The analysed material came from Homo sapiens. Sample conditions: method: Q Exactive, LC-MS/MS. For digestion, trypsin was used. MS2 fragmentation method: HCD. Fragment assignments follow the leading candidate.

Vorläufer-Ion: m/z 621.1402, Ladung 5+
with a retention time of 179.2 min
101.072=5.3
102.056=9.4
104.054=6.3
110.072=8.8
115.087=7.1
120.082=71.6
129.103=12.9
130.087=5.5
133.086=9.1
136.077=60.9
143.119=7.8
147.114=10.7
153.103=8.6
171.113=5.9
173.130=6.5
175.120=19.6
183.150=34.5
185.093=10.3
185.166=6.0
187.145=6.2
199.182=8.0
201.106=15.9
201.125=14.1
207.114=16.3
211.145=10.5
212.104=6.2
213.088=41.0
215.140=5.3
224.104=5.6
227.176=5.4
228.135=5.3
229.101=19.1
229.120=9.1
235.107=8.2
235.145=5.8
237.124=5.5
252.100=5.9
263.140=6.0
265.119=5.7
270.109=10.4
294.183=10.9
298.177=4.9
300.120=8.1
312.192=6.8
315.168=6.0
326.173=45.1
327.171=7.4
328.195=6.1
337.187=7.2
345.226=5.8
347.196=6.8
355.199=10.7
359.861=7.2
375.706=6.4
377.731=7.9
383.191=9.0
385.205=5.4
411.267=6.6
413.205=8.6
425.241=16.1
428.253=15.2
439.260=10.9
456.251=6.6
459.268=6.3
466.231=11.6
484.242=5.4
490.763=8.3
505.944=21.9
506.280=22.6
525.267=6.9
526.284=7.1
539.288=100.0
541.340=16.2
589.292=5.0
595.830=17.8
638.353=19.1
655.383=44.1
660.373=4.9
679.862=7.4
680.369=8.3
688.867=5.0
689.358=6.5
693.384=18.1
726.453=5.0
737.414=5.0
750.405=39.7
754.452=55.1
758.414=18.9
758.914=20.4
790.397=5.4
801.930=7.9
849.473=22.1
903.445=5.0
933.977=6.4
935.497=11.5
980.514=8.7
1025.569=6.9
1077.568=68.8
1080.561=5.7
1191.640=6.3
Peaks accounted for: y1 at 175.120, y4 at 459.268, y6 at 693.384, y6++ at 347.196, y7 at 750.405, y7++ at 375.706, y8 at 849.473, y8++ at 425.241, y9 at 980.514, y9++ at 490.763, y10 at 1077.568, y10++ at 539.288, y10+++ at 359.861, y11++ at 595.830, y14++ at 758.414, y14+++ at 505.944, y15++ at 801.930, b3 at 315.168, b4 at 428.253, b5 at 541.340, b6 at 655.383, b6++ at 328.195, b7 at 754.452, b7++ at 377.731, b10 at 1025.569, b6-NH3 at 638.353, b13-NH3++ at 660.373, a7 at 726.453, int. PI-CO at 183.150, int. SP at 185.093, int. IT-CO at 187.145, int. II-CO at 199.182, int. PM-CO at 201.106, int. DI-CO at 201.125, int. PI at 211.145, int. PD at 213.088, int. IT at 215.140, int. II at 227.176, int. IN at 228.135, int. PM at 229.101, int. DI at 229.120, int. TY-CO at 237.124, int. TY at 265.119, int. N[+0.9840]GP at 270.109, int. PIT-H2O at 294.183, int. SPD at 300.120, int. PIT at 312.192, int. PDI at 326.173, int. SPDI at 413.205, int. PDIL at 439.260, int. DIIN at 456.251, imm(Q) at 101.072, imm(M) at 104.054, imm(H) at 110.072, imm(Y) at 136.077, y14+++ isotope at 506.280, y14++ isotope at 758.914
Potential peptides:
1. KADIINVVN[+0.9840]GPITYSPDILPMVGPHQGVR 0.99
Modifications: deamidation on N9
Molecular formula: C139H225N37O41S
Monoisotopic mass: 3100.6379 Da
Precursor mass error: +8.6 ppm
Intensity explained: 73%
Protein: Dimethylglycine dehydrogenase, mitochondrial (DMGDH, Q9UI17)
Observed mass: 3100.665 Da
Stretches of unproven order: K1-D3, V8-G10, P11-Y14, P16-I18, P24-H25, Q26-V28